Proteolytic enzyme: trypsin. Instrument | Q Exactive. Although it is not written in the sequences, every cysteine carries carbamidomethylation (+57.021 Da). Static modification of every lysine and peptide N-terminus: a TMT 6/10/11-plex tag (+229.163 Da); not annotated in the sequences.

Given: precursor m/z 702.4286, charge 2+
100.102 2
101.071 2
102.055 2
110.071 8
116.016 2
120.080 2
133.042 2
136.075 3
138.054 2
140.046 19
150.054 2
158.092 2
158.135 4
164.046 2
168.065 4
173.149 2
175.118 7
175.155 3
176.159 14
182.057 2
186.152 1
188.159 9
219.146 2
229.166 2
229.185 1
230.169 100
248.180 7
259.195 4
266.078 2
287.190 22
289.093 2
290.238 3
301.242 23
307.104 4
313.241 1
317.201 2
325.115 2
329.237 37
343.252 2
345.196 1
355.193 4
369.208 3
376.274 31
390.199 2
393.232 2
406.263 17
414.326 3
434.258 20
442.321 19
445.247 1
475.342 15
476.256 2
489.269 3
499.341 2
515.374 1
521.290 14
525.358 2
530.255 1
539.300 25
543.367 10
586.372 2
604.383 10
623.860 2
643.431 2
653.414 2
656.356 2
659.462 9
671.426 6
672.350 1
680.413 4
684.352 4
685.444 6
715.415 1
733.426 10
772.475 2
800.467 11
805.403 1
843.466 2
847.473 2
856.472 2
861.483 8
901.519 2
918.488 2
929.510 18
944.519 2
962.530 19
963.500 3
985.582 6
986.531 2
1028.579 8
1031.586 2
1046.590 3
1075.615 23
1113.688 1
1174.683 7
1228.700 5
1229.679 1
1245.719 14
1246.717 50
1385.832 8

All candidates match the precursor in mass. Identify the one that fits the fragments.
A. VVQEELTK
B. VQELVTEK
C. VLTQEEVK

C - VLTQEEVK.

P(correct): 99%
Peak identities:
101.071,imm. Q
102.055,imm. E
230.169,whole tag
301.242,a1
329.237,b1
376.274,y1
414.326,a2
442.321,b2
475.342,y2
515.374,a3
525.358,b3-H2O
543.367,b3
586.372,y3-H2O
604.383,y3
643.431,a4
653.414,b4-H2O
671.426,b4
715.415,y4-H2O
733.426,y4
772.475,a5
800.467,b5
843.466,y5-H2O
861.483,y5
901.519,a6
929.510,b6
944.519,y6-H2O
962.530,y6
1028.579,b7
1075.615,y7